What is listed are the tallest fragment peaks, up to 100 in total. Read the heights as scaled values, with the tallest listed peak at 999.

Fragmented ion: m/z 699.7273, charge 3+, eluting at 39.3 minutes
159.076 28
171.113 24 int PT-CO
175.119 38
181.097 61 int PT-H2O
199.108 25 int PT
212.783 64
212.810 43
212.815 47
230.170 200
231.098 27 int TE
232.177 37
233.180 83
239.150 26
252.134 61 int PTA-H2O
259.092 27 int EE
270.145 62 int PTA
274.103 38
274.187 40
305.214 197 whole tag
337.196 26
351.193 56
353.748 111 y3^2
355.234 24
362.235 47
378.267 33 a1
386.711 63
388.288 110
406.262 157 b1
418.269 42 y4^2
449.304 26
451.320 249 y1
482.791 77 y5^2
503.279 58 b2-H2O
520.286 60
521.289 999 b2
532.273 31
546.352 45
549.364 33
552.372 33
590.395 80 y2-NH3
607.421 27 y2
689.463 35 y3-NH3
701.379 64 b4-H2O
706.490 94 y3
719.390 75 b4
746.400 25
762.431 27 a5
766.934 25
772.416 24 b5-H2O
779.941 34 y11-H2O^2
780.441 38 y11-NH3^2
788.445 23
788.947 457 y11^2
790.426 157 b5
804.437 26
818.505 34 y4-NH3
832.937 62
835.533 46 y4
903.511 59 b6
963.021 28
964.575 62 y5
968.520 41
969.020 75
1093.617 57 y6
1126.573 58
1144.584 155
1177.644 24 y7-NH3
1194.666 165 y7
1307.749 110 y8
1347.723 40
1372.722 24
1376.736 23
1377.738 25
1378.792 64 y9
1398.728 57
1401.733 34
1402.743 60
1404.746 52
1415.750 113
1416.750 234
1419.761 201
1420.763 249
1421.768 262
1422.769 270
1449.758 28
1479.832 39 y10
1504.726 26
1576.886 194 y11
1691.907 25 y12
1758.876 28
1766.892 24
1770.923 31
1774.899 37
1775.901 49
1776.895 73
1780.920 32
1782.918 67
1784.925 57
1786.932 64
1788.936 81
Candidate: [+304.2071]-TDPTALTEEEVRK[+304.2071], almost certain
Molecular formula: C78[13C]14H155N19[15N]4O31
Precursor error: -0.5 ppm
Intensity explained: 51%
Bond coverage: 12 of 12
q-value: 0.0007
Protein match: Monofunctional C1-tetrahydrofolate synthase, mitochondrial (Mthfd1l, B2GUZ3)

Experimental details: The sample is from Rattus norvegicus. Sample conditions: material: whole brain. Proteolysis: trypsin. Note that the data were acquired on Orbitrap Fusion with HCD fragmentation.